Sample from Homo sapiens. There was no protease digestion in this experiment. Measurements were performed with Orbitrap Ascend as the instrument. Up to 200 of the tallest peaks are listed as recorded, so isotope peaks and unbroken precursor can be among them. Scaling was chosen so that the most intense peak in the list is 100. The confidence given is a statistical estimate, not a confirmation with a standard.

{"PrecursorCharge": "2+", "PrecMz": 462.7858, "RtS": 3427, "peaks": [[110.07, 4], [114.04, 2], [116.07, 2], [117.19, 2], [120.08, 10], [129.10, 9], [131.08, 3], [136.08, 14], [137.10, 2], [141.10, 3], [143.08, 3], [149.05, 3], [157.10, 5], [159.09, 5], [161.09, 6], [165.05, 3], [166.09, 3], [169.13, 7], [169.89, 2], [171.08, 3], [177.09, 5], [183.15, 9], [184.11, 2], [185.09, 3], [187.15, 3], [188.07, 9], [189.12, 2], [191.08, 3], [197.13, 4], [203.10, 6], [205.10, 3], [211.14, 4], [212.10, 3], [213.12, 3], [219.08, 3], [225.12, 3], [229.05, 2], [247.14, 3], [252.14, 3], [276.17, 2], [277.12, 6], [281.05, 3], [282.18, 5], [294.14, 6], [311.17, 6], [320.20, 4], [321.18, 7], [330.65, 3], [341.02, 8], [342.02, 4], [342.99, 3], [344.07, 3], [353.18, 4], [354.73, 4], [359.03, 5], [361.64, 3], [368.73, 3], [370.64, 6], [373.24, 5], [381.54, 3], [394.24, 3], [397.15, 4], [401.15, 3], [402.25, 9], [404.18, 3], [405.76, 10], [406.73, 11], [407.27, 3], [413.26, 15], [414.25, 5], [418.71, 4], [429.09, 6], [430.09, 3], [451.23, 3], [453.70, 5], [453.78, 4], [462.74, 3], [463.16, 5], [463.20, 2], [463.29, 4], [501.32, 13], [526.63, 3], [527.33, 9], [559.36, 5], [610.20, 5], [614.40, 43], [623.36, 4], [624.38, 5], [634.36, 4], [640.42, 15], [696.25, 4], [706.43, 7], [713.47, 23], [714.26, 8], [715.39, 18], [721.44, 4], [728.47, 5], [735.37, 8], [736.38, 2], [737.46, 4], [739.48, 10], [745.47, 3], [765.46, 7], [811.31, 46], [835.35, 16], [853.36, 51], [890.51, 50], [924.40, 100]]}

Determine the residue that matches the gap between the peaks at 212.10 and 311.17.
The two peaks differ by 99.07; this matches valine (V), residue mass 99.07.

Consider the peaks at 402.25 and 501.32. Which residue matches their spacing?
The two peaks differ by 99.07; this matches valine (V), residue mass 99.07.

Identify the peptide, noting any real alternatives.
NPVLVRGIG (0.99)

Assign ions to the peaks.
* 189.12 = y2
* 402.25 = y4
* 501.32 = y5
* 614.40 = y6
* 713.47 = y7
* 405.76 = y8++
* 212.10 = b2
* 311.17 = b3
* 368.73 = b7++
* 294.14 = b3-NH3
* 184.11 = a2
* 453.78 = prec-H2O++

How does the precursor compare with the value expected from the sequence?
Theoretical m/z = 462.7849, thus error = +1.9 ppm.

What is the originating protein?
Large ribosomal subunit protein eL6 (RPL6, Q02878), residues 47 to 55.

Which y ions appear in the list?
y2, y4, y5, y6, y7 and y8.